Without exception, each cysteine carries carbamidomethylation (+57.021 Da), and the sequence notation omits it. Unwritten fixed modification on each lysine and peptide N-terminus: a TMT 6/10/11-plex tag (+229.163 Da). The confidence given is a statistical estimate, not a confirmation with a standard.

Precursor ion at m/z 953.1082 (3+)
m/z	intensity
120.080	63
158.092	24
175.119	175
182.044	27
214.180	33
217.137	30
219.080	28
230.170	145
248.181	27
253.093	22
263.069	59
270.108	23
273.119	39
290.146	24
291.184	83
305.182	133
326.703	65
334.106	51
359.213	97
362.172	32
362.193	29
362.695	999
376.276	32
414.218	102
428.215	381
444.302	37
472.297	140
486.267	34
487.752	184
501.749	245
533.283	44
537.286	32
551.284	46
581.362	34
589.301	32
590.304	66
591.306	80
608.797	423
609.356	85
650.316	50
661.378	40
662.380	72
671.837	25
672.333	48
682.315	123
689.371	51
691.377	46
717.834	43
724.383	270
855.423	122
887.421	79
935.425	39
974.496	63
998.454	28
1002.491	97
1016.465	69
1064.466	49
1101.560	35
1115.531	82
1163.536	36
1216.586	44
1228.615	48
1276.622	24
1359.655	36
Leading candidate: ELHDMFVDM(+15.99)AM(+15.99)LVESQGEMIDR (prob. 0.99)
Monoisotopic mass: 2856.3005 Da
Error: +0.8 ppm
Explained intensity: 73%
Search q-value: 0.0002
Precursor neutral mass: 2856.303 Da
Ion assignments: 120.080 -> immonium F; 158.092 -> y_1-NH3; 175.119 -> y_1; 219.080 -> M(+15.99)A internal; 230.170 -> whole tag; 253.093 -> HD internal; 263.069 -> DM(+15.99) internal; 273.119 -> y_2-NH3; 290.146 -> y_2; 305.182 -> b_3++; 334.106 -> DM(+15.99)A internal; 359.213 -> b_1; 362.172 -> FVD internal; 362.695 -> b_4++; 428.215 -> b_5++; 444.302 -> a_2; 472.297 -> b_2; 501.749 -> b_6++; 551.284 -> b_7++; 581.362 -> a_3; 608.797 -> b_8++; 609.356 -> b_3; 682.315 -> b_9++; 717.834 -> b_10++; 724.383 -> b_4; 855.423 -> b_5; 935.425 -> y_8; 974.496 -> a_6; 1002.491 -> b_6; 1064.466 -> y_9; 1101.560 -> b_7; 1163.536 -> y_10; 1216.586 -> b_8; 1276.622 -> y_11; 1359.655 -> y_12-CH4SO

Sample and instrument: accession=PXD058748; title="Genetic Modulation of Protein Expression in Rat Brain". In terms of species, the sample is from Rattus norvegicus. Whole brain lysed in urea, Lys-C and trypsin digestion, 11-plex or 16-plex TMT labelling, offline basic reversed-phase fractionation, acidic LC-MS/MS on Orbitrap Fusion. Experimental condition: material: whole brain. Protein cleavage by trypsin. Fragmentation: HCD; instrument: Orbitrap Fusion.